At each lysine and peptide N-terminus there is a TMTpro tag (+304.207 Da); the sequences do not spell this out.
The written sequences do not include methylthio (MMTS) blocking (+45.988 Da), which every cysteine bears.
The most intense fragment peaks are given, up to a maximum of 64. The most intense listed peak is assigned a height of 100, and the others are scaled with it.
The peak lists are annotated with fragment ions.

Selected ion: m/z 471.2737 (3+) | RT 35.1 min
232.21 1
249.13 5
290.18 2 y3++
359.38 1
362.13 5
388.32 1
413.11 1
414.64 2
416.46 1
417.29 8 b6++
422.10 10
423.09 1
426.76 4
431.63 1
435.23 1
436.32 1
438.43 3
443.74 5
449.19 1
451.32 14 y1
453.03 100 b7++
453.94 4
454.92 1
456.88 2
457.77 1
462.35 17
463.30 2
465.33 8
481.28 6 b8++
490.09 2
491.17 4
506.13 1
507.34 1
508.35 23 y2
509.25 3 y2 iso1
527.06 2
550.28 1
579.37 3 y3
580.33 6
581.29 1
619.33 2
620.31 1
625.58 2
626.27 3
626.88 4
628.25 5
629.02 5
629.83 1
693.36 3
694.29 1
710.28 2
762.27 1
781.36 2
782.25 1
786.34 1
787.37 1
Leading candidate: SASPDAAGK (prob. 0.99)
Modifications: only the fixed ones; Precursor mass error: +2.0 ppm; Matched intensity: 54%; Cleavages seen: 3 of 8; Order taken from the database: S1-A6

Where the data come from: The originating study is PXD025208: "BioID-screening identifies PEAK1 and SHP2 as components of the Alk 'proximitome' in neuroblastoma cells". The analysed material came from Homo sapiens. Conditions of this sample: strain: neuroblastoma cell line expressing inducible ALK-BirA*; material: cells; extract: streptavidin pull-down of biotinylated proteins. The sample was digested using trypsin. Tandem mass spectra were obtained on Orbitrap Fusion Lumos by means of CID fragmentation. Fragments were measured at unit resolution, so match them within 0.5 m/z.